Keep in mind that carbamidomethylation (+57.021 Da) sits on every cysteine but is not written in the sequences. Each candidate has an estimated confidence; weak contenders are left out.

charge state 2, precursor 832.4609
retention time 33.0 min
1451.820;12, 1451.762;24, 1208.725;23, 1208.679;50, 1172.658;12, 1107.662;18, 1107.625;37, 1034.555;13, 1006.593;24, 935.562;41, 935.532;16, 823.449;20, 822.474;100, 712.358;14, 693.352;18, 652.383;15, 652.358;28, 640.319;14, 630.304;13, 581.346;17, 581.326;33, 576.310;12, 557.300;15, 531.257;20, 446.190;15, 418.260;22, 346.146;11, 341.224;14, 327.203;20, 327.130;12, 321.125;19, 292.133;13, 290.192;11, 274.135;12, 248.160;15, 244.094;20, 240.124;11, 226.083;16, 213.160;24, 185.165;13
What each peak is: 248.160 -> y2 | 418.260 -> y4 | 581.326 -> y5 | 652.358 -> y6 | 822.474 -> y8 | 935.562 -> y9 | 1006.593 -> y10 | 1107.625 -> y11 | 1208.679 -> y12 | 1451.762 -> y14 | 213.160 -> b2 | 327.203 -> b3 | 557.300 -> b5 | 640.319 -> b6-H2O | 712.358 -> b7-NH3 | 185.165 -> a2 | 823.449 -> p-H2O(2+) | 226.083 -> int(NE-H2O) | 244.094 -> int(NE) | 446.190 -> int(NETT)
Suggested sequence: LVNETTAIGIAYGLTK (confidence 65%); else LVNETTAIGLAYGLTK (confidence 30%)
The I/L forms fit the peaks equally well.
Precursor neutral mass: 1662.907 Da

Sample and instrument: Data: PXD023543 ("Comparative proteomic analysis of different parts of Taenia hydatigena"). Sample species: Taenia hydatigena. The study compares the proteomes of two parts of the larval cyst (Cysticercus tenuicollis) of the canine tapeworm Taenia hydatigena: the scolex (CS) and the cyst without the scolex (CWS). The cysts were collected from the mesentery of slaughtered sheep and profiled by label-free LC-MS/MS, with selected proteins validated by Western blotting. Cyst parts ground in liquid nitrogen with protease inhibitors, centrifuged, filtered; SDS-PAGE, gel bands in-gel digested; nanoLC-MS/MS on LTQ Orbitrap Velos, DDA top 8, HCD; Mascot search against Taenia solium database, iBAQ label-free quantification. The proteins were cleaved with trypsin.